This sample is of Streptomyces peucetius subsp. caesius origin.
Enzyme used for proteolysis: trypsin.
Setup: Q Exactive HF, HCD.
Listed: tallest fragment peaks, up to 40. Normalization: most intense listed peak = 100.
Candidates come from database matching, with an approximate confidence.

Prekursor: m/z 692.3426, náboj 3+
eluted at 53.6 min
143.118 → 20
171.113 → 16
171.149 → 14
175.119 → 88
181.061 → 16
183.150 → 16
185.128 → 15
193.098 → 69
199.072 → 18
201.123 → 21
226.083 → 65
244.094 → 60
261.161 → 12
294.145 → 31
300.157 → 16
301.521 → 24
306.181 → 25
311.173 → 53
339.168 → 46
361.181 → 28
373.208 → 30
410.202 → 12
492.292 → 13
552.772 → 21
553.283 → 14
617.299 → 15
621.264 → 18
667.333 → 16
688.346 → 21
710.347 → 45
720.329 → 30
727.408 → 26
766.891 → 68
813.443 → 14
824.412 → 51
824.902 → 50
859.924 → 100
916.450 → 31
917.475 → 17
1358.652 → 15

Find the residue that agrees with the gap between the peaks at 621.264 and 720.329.
Spacing 99.065 -> valine (V), residue mass 99.068.

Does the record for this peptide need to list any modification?
No modifications to list.

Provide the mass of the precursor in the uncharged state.
Evaluating 3 × (m/z − 1.00728) gives 2074.006 Da.

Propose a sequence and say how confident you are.
ENIADLSVERLDVMEADR
Chance of being right: 99%
Other possibilities: none found

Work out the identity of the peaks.
175.119,y1
185.128,internal IA
201.123,internal LS
226.083,b2-H2O
244.094,b2
300.157,internal IAD
339.168,b3-H2O
361.181,y3
410.202,b4-H2O
552.772,y9²⁺
617.299,y10²⁺
621.264,y5
710.347,y12²⁺
720.329,y6
766.891,y13²⁺
824.412,y14²⁺
859.924,y15²⁺
916.450,y16²⁺

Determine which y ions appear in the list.
y1, y3, y5, y6, y9, y10, y12, y13, y14, y15 and y16.

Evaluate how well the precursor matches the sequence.
The computed m/z is 692.3406; the error is therefore +2.8 ppm.

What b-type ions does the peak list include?
b2.